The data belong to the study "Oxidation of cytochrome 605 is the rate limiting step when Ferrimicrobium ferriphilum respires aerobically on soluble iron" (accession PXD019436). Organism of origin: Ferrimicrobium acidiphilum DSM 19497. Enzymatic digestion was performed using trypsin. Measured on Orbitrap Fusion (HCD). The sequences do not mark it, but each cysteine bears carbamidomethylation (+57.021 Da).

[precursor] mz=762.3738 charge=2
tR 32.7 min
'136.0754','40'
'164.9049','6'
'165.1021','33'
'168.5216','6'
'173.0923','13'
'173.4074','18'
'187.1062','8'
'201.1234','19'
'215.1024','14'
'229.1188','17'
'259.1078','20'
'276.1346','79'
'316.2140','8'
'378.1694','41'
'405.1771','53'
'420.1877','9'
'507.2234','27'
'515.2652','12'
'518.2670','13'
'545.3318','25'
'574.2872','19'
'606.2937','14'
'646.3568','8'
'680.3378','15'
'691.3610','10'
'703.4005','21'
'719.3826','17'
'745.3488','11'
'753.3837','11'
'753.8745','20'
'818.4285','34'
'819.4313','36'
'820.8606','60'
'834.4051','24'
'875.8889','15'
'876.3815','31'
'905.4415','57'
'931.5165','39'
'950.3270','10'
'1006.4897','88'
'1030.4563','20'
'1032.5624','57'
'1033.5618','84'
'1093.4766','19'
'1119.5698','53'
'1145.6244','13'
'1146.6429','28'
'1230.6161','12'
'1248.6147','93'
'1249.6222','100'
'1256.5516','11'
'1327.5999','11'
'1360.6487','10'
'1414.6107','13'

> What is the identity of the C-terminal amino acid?
K = lysine.

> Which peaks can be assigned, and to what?
* 507.2234 = y4
* 606.2937 = y5 +V
* 719.3826 = y6 +L
* 834.4051 = y7 +D
* 905.4415 = y8 +A
* 1006.4897 = y9 +T
* 1119.5698 = y10 +L
* 1248.6147 = y11 +E
* 276.1346 = b2 +FQ
* 405.1771 = b3 +E
* 518.2670 = b4 +L
* 1230.6161 = y11-H2O
* 259.1078 = b2-NH3
* 1249.6222 = y11 isotope

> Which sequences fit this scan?
FQELTADLVQ[Deamidated]ACK
Conf.: 95%